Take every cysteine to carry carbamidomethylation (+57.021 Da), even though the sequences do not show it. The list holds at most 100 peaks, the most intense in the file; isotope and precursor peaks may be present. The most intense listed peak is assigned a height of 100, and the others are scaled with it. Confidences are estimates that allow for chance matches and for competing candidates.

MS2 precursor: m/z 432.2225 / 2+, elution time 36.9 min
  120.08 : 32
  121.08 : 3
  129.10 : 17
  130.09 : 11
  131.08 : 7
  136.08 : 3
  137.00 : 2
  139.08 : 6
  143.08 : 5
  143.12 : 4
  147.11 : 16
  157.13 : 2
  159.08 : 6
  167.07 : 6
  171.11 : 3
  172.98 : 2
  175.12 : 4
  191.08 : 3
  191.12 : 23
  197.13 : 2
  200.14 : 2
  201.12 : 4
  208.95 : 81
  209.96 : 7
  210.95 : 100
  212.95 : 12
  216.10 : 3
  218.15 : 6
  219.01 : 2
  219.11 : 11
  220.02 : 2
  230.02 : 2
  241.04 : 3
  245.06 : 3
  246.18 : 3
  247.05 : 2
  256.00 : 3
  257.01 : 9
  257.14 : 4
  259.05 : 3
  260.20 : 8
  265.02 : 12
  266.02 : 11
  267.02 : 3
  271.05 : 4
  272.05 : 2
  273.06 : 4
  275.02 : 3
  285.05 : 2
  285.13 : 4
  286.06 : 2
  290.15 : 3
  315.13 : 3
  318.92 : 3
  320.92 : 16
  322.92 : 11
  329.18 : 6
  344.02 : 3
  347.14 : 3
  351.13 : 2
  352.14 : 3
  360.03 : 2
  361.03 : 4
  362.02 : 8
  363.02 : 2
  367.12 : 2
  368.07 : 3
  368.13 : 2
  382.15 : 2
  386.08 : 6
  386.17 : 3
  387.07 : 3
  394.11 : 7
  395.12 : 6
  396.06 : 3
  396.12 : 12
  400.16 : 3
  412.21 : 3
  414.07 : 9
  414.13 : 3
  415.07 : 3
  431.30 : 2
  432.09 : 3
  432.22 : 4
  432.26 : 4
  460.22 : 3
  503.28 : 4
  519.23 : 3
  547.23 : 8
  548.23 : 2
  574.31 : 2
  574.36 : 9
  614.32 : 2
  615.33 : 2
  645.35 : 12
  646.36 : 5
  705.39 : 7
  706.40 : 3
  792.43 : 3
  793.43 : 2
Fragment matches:
y1 +K: 147.11
y2 +A: 218.15
b2 +HF: 285.13
b3 +D: 400.16
b4 +F: 547.23
y1-18: 129.10
y1-17: 130.09
y2-18: 200.14
y2-17: 201.12
b3-18: 382.15
a2: 257.14
a4: 519.23
p^2: 432.22
imm(F): 120.08
imm(F)+i: 121.08
b4+i: 548.23
Best match: HFDFVAK (highly likely, 90%)
Modifications: none; Molecular formula: C42H58N10O10; Error: -3.8 ppm; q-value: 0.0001; Protein: cGMP-inhibited 3',5'-cyclic phosphodiesterase 3A (PDE3A, Q14432); Species: Homo sapiens; Observed mass: 862.430 Da

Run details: Origin (species): Homo sapiens. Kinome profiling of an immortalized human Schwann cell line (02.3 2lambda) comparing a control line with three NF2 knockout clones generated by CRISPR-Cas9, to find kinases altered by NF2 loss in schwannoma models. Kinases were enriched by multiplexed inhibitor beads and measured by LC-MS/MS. Conditions of this sample: strain: hTERT ipn02.3 2lambda Schwann cell line; material: cultured Schwann cells; genotype: NF2 knockout; clone: NF2 knockout clone 3; medium: DMEM with 10% fetal bovine serum; extract: multiplexed kinase inhibitor bead (MIB) enrichment. Cleaved with trypsin. Spectra were recorded on Q Exactive HF using HCD fragmentation.